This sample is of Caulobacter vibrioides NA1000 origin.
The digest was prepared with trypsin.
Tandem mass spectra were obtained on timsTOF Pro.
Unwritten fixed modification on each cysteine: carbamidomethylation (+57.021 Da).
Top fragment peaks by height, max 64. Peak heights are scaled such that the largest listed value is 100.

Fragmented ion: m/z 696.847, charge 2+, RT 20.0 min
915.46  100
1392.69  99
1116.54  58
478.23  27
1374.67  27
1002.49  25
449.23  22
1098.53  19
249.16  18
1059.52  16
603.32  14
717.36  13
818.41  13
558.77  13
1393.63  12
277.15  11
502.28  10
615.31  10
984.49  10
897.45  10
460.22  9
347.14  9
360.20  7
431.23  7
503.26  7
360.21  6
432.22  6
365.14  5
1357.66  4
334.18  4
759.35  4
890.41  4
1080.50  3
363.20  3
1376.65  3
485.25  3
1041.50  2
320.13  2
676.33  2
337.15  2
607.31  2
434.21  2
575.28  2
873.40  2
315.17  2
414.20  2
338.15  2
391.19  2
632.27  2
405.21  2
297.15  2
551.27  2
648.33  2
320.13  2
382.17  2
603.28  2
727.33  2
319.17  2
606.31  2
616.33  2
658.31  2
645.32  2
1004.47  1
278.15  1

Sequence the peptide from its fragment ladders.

With m/z 696.847 and charge 2+, the precursor has a neutral mass of 1391.679 Da.

With water plus a proton (19.018) as the starting point, the y ladder from the C-terminus reads:
y? 360.20: +341.18 = a gap, left open
y? 431.23: +71.03 = A
y? 502.28: +71.05 = A
y? 603.32: +101.04 = T
y? 717.36: +114.04 = N
y? 818.41: +101.05 = T
y? 915.46: +97.05 = P
y? 1002.49: +87.03 = S
y? 1059.52: +57.03 = G
y? 1116.54: +57.02 = G
Delta mass, final y ion to intact peptide (MH+): 276.15 = tentatively L/I + Y, order unknown

b series, N-terminal end first, starting from the mass of a proton (1.007):
b2 277.15: +276.14 = tentatively L/I + Y, order unknown
b3 334.18: +57.03 = G
b4 391.19: +57.01 = G
b5 478.23: +87.04 = S
b6 575.28: +97.05 = P
b7 676.33: +101.05 = T

From these steps alone: (276.14 Da)GGSPTNTAA(341.18 Da).

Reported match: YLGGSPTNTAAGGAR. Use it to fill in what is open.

276.14 Da is YL, whose residues add up to 276.147.
341.18 Da is GGAR, whose residues add up to 341.181.
Its calculated mass is 1391.679 Da, and the precursor gives 1391.679.

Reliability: almost certain
Peak identities: 249.16 = a2, 277.15 = b2, 315.17 = internal-LGGS, 334.18 = b3, 360.20 = y4, 363.20 = a4, 391.19 = b4, 414.20 = y5-NH3, 431.23 = y5, 449.23 = y10-H2O²⁺, 460.22 = b5-H2O, 478.23 = b5, 485.25 = y6-NH3, 502.28 = y6, 558.77 = y13²⁺, 575.28 = b6, 603.32 = y7, 606.31 = y14-H2O²⁺, 615.31 = y14²⁺, 648.33 = a7, 658.31 = b7-H2O, 676.33 = b7, 717.36 = y8, 818.41 = y9, 873.40 = b9-H2O, 897.45 = y10-H2O, 915.46 = y10, 984.49 = y11-H2O, 1002.49 = y11, 1041.50 = y12-H2O, 1059.52 = y12, 1098.53 = y13-H2O, 1116.54 = y13, 1392.69 = precursor